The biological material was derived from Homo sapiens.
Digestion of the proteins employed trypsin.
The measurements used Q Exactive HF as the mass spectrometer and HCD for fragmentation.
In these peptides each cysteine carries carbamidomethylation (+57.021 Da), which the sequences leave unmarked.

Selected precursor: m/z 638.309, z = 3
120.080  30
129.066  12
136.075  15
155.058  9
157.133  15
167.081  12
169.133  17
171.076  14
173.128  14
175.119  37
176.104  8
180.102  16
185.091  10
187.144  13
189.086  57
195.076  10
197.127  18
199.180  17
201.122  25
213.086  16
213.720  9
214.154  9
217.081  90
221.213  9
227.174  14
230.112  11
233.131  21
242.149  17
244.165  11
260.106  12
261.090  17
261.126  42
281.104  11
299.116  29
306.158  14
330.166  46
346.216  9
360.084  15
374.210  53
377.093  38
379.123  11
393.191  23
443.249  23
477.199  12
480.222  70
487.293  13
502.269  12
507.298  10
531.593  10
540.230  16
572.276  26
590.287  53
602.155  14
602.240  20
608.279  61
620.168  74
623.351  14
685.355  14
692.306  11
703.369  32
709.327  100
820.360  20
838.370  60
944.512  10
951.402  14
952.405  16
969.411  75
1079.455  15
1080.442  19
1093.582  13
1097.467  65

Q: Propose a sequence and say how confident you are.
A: SELLM[+15.9949]IIQMETQSSMR
Confidence: 0.99

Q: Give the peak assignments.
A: 175.119 y1, 189.086 a2, 199.180 int LL-CO, 214.154 int IQ-CO, 217.081 b2, 227.174 int LL, 230.112 int TQ, 233.131 int LM[+15.9949]-CO, 242.149 int IQ, 260.106 int QM, 261.090 int ME, 261.126 int LM[+15.9949], 306.158 y2, 330.166 b3, 374.210 int LLM[+15.9949], 393.191 y3, 443.249 b4, 480.222 y4, 487.293 int LLM[+15.9949]I, 502.269 int M[+15.9949]IIQ, 540.230 y9-H2O++, 572.276 b5-H2O, 590.287 b5, 608.279 y5, 685.355 b6-H2O, 692.306 y6-NH3, 703.369 b6, 709.327 y6, 820.360 y7-H2O, 838.370 y7, 944.512 b8, 951.402 y8-H2O, 952.405 y8-H2O iso1, 969.411 y8, 1079.455 y9-H2O, 1080.442 y9-NH3, 1097.467 y9

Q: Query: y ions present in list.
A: y1, y2, y3, y4, y5, y6, y7, y8 and y9.

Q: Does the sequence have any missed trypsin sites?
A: Missed sites: 0.

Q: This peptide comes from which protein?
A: Importin-5 (IPO5, O00410), residues 91 to 106.